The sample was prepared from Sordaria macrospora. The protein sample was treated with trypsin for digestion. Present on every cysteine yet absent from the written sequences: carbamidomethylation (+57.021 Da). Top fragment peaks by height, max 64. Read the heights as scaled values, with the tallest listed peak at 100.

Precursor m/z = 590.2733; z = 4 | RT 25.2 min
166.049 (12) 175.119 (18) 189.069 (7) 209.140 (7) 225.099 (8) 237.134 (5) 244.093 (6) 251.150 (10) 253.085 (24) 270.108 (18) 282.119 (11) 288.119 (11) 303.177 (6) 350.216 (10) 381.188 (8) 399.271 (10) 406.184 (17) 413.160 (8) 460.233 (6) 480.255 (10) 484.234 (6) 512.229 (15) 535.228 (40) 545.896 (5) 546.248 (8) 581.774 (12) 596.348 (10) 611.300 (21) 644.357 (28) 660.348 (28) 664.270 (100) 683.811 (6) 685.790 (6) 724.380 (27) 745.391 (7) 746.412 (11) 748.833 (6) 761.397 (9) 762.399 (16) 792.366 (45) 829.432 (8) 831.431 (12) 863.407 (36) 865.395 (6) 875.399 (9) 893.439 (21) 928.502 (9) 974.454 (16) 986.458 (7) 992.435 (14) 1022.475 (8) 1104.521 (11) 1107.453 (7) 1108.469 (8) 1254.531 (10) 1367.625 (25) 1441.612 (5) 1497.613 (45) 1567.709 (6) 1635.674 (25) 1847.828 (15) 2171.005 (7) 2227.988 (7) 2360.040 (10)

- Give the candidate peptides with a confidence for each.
  MGSHVVLHGADFDEAKEECAR [almost certain]

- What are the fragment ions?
  m/z 175.119: y1+
m/z 189.069: b2+
m/z 209.140: internal HV-CO
m/z 225.099: internal SH
m/z 237.134: internal HV
m/z 244.093: internal GAD
m/z 251.150: internal LH
m/z 282.119: internal GSH
m/z 350.216: internal VLH
m/z 381.188: internal GSHV
m/z 406.184: y3+
m/z 413.160: b4+
m/z 484.234: a5+
m/z 512.229: b5+
m/z 535.228: y4+
m/z 611.300: b6+
m/z 664.270: y5+
m/z 683.811: b13++
m/z 724.380: b7+
m/z 792.366: y6+
m/z 863.407: y7+
m/z 992.435: y8+
m/z 1104.521: b11+
m/z 1254.531: y10+
m/z 1497.613: y13+